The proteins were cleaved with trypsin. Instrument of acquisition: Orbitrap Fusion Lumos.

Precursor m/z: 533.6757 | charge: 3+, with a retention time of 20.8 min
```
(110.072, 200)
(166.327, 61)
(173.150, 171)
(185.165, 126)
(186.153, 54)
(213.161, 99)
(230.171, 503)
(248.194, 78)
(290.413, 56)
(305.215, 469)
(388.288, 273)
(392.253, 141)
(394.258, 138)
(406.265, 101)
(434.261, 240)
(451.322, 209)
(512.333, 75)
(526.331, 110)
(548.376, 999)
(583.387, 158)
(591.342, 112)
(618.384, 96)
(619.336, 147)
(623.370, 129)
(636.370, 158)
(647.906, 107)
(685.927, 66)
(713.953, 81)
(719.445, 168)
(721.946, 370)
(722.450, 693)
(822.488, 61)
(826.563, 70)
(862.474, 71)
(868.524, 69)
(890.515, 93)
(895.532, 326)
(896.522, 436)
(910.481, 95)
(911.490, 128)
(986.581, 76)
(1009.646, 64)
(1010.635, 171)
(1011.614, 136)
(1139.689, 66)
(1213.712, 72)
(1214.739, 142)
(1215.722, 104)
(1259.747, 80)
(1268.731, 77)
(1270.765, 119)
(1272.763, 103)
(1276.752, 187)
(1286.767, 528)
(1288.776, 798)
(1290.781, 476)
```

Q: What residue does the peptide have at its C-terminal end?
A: That is lysine (K).

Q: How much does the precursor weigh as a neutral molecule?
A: 1598.005 Da = 3 × (m/z − 1.00728).

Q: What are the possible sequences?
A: [+304.2071]-EGGAK[+304.2071]PK[+304.2071]
Conf.: 90%

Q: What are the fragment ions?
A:
* 451.322 = y1
* 548.376 = y2
* 583.387 = y6++
* 434.261 = b1
* 619.336 = b4
* 526.331 = b5++
* 406.265 = a1
* 591.342 = a4
* 305.215 = tag ion